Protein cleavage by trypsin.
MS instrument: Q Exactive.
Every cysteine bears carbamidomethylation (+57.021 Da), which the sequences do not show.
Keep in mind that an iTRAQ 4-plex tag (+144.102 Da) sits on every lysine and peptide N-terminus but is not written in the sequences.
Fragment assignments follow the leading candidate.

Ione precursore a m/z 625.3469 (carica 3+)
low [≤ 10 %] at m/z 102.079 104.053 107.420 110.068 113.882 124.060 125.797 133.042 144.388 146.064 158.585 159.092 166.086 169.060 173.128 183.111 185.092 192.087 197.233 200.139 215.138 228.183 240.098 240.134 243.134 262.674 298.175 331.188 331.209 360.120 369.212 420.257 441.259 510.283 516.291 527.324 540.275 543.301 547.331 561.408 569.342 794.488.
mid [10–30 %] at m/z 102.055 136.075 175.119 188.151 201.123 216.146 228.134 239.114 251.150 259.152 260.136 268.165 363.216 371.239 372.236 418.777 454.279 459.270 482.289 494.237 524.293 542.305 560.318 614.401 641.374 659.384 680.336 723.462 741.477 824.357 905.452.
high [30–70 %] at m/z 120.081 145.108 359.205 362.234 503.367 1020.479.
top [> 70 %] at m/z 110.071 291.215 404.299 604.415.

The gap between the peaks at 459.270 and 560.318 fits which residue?
The two peaks differ by 101.048; this matches threonine (T), residue mass 101.048.

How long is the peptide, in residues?
The peptide has 14 residues.

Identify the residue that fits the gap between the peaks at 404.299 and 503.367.
Peak-to-peak difference 99.068; matches valine (V), residue mass 99.068.

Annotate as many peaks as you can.
M immonium (104.053); H immonium (110.071); whole tag (145.108); internal LS-CO (173.128); internal LS-H2O (183.111); internal LS (201.123); internal HT (239.114); internal IH (251.150); b1 (259.152); y1 (291.215); y5-H2O 2+ (362.234); y5 2+ (371.239); b2 (372.236); y2 (404.299); y6-H2O 2+ (418.777); b3-H2O (441.259); b3 (459.270); y3 (503.367); b4-H2O (542.305); b4 (560.318); y4 (604.415); b5-H2O (641.374); b5 (659.384); y5-H2O (723.462); y5 (741.477); b7 (905.452); b8 (1020.479)

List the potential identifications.
NLSTVMDDIHTVLK, 99%

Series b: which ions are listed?
b1, b2, b3, b4, b5, b7 and b8.

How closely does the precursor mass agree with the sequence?
The theoretical m/z is 625.3480, which gives an error of -1.8 ppm.

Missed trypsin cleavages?
Missed sites: 0.

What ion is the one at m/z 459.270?
That peak, m/z 459.270, is b3: the first 3 residues (NLS), charge 1+.